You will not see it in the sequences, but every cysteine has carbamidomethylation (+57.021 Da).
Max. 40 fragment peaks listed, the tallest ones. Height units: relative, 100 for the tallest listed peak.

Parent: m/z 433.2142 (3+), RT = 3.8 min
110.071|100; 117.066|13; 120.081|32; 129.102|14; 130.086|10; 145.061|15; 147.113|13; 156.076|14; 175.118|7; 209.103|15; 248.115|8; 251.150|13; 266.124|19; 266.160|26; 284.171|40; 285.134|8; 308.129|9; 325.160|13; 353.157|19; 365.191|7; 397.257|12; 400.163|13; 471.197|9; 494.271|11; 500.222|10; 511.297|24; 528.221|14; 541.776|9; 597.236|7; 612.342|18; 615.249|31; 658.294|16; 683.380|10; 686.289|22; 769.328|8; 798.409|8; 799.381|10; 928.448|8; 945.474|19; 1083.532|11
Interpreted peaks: y1 +K at 147.113, y2 +H at 284.171, y3 +L at 397.257, y4 +N at 511.297, y5 +T at 612.342, y6 +A at 683.380, y7 +D at 798.409, y8 +F at 945.474, y9 2+ +H at 541.776, b2 +SG at 145.061, b4 +AH at 353.157, b5 +F at 500.222, b6 +D at 615.249, b6 2+ at 308.129, b7 +A at 686.289, y1-H2O at 129.102, y1-NH3 at 130.086, y2-H2O at 266.160, y4-NH3 at 494.271, y8-NH3 at 928.448, b6-H2O at 597.236, b8-H2O at 769.328, a2 at 117.066, a4 at 325.160, a7 at 658.294, int. AH at 209.103, int. LH at 251.150, int. GAH at 266.124, int. HF at 285.134, int. NLH at 365.191, int. HFD at 400.163, int. AHFD at 471.197, immonium H at 110.071, immonium F at 120.081
Peptide matches:
  SGAHFDATNLHK (99%)
Mods: none
Chemical formula: C56H84N18O18
Precursor error: -0.3 ppm
Intensity explained: 90%
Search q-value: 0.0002
Neutral mass: 1296.621 Da

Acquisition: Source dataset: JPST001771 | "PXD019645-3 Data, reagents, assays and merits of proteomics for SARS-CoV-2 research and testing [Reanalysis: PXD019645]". Conditions of this sample: material: cells. Proteins were cut into peptides with trypsin. Tandem mass spectra were obtained on Orbitrap Fusion Lumos.